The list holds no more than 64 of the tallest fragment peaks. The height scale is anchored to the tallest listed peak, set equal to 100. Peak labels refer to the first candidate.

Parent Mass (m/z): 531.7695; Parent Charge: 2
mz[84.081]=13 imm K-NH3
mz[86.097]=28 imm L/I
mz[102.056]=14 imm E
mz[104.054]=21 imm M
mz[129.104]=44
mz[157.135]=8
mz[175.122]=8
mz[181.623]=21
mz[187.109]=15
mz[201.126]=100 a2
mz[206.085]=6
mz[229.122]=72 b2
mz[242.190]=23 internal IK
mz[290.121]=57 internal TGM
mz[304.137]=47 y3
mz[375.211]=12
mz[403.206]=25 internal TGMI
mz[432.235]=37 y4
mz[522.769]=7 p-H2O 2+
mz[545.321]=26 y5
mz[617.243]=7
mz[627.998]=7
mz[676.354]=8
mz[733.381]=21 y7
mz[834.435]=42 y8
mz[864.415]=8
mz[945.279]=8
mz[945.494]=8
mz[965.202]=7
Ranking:
* VETGMIKPGM [secure, 99%]
Mods: none; Formula: C45H79N11O14S2; Calculated mass: 1061.5249 Da; Error: -0.5 ppm; Backbone bonds with an ion: 5 of 9; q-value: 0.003; Peptide ends: one end was not made by the enzyme; Residues whose order the peaks leave open: V1-E2, G4-M5, P8-M10

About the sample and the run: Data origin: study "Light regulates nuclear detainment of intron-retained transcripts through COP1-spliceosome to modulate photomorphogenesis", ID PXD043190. The sample originates from Arabidopsis thaliana. Experimental condition: genotype: DCS2 overexpression (YFP tag); treatment: immunoprecipitation bait DCS2 (YFP tag). The protein sample was treated with trypsin for digestion. The fragmentation method was HCD, and the measurements were made on Orbitrap Fusion.